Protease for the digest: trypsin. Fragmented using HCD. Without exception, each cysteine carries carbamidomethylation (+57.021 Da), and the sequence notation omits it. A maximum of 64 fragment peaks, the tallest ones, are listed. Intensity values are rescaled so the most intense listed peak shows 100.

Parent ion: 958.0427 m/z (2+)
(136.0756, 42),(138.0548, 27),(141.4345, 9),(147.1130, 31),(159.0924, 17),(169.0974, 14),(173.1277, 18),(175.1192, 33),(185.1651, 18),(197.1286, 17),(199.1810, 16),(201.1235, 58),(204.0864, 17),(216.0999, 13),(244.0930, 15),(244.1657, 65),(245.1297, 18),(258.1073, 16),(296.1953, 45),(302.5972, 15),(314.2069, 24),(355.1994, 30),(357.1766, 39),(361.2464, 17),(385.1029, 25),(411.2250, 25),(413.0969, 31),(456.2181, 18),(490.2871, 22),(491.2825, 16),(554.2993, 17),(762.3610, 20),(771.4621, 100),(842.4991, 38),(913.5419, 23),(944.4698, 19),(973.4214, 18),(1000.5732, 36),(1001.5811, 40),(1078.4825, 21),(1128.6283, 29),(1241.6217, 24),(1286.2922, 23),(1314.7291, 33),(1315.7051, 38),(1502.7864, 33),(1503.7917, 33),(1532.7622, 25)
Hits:
  LSIVTSSVQSAAPAIETLK, 0.99
Modified residues: none; Elemental formula: C84H147N21O29; Calculated mass: 1914.0674 Da; Intensity explained: 41%; Backbone bonds with an ion: 11 of 18; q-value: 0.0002; Measured neutral mass: 1914.071 Da
Ion assignments:
(136.0756, 42) (unknown),(138.0548, 27) (unknown),(141.4345, 9) (unknown),(147.1130, 31) (y1),(159.0924, 17) (unknown),(169.0974, 14) (unknown),(173.1277, 18) (a2),(175.1192, 33) (unknown),(185.1651, 18) (unknown),(197.1286, 17) (unknown),(199.1810, 16) (unknown),(201.1235, 58) (b2),(204.0864, 17) (unknown),(216.0999, 13) (unknown),(244.0930, 15) (unknown),(244.1657, 65) (unknown),(245.1297, 18) (unknown),(258.1073, 16) (unknown),(296.1953, 45) (b3-H2O),(302.5972, 15) (unknown),(314.2069, 24) (b3),(355.1994, 30) (unknown),(357.1766, 39) (unknown),(361.2464, 17) (y3),(385.1029, 25) (unknown),(411.2250, 25) (int(PAIE)),(413.0969, 31) (unknown),(456.2181, 18) (unknown),(490.2871, 22) (y4),(491.2825, 16) (unknown),(554.2993, 17) (unknown),(762.3610, 20) (unknown),(771.4621, 100) (y7),(842.4991, 38) (y8),(913.5419, 23) (y9),(944.4698, 19) (unknown),(973.4214, 18) (unknown),(1000.5732, 36) (y10),(1001.5811, 40) (y10 isotope),(1078.4825, 21) (unknown),(1128.6283, 29) (y11),(1241.6217, 24) (unknown),(1286.2922, 23) (unknown),(1314.7291, 33) (y13),(1315.7051, 38) (unknown),(1502.7864, 33) (unknown),(1503.7917, 33) (unknown),(1532.7622, 25) (unknown)